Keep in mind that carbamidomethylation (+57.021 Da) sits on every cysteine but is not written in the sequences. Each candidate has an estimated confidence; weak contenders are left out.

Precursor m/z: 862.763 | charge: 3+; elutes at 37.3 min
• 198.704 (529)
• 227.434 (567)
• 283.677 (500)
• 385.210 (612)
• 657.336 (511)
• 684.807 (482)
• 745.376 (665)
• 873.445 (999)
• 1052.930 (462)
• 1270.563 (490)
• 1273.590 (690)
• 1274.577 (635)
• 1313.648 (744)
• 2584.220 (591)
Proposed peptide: VGKDIEGMKDEAPTELQDQVQQK
Probability correct: 60%
Also possible: none
Labelled peaks:
873.445  y7
1313.648  y11
1273.590  b12
745.376  y6
657.336  y11^2

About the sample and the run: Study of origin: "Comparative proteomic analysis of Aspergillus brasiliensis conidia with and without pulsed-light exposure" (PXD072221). Source species: Aspergillus brasiliensis CBS 101740. Recorded for this sample: strain: CBS 101740; material: conidia; treatment: untreated control; dose: 0 J/cm2. Proteins were cut into peptides with trypsin. Instrument | Q Exactive HF.